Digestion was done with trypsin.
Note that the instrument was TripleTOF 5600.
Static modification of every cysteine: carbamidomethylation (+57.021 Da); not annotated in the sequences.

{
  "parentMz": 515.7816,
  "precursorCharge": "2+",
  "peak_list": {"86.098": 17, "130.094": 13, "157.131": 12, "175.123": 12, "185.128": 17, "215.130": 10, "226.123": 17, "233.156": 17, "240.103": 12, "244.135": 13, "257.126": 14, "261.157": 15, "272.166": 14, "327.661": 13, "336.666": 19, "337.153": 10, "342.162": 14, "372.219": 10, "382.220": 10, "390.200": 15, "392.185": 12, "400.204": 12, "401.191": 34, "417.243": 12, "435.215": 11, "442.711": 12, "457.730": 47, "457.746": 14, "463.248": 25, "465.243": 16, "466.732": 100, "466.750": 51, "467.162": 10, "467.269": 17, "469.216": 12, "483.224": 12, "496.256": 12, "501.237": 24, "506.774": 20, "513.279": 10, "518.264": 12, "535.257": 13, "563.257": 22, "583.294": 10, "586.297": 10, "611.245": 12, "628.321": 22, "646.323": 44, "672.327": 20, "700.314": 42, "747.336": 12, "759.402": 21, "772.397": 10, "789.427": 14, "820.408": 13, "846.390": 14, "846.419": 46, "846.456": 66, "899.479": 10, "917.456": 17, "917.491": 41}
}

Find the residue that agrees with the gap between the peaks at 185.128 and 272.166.
The separation is 87.038, consistent with serine (S) at residue mass 87.032.

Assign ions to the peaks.
ion	m/z
y7	846.419
y5	646.323
y4-NH3	501.237
y6	759.402
prec-H2O^2+	506.774
L/I immonium	86.098
b2	185.128
y8	917.456
y3	390.200
y2	261.157
b3	272.166
y4	518.264
a2	157.131

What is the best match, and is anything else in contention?
  LASLQQENK [secure, 99%]